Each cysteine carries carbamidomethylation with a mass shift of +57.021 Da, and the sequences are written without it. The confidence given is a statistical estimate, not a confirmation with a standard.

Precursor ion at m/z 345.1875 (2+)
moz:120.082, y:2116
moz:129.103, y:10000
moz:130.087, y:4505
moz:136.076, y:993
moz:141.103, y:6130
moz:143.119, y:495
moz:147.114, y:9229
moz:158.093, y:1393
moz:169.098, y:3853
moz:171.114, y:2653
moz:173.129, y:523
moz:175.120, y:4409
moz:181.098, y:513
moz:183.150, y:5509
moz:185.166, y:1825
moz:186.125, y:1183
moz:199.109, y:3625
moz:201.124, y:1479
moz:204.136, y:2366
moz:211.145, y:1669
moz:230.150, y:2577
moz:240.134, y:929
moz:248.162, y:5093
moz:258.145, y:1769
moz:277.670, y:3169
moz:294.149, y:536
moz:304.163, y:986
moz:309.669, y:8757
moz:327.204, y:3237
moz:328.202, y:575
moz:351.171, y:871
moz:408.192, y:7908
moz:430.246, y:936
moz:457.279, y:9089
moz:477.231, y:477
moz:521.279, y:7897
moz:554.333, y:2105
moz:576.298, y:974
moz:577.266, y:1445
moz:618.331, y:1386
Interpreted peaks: 147.114 = y1 | 294.149 = y2 | 351.171 = y3 | 408.192 = y4 | 521.279 = y5 | 618.331 = y6 | 309.669 = y6^2 | 169.098 = b2 | 129.103 = y1-H2O | 130.087 = y1-NH3 | 230.150 = y2-CH4SO | 457.279 = y5-CH4SO | 554.333 = y6-CH4SO | 277.670 = y6-CH4SO^2 | 141.103 = a2 | 143.119 = int. LG-CO | 171.114 = int. LG | 183.150 = int. PL-CO | 211.145 = int. PL
Best match: APLGGM(ox)K
Match probability: 0.99
Competing matches: n/a
Theoretical neutral mass: 688.3578 Da; Intensity explained: 71%; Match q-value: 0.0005; Source protein: Large ribosomal subunit protein uL30w (RPL7D, Q9LHP1); Location: 211-217

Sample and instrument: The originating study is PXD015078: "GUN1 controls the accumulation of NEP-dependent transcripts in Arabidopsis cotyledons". The origin of the sample is Arabidopsis thaliana. Conditions of this sample: strain: Col-0; genotype: wild type; material: seedlings (cotyledons); treatment: none (no lincomycin); time: 6 days after sowing; extract: soluble protein fraction. The digest was prepared with trypsin. The spectra were recorded on Q Exactive.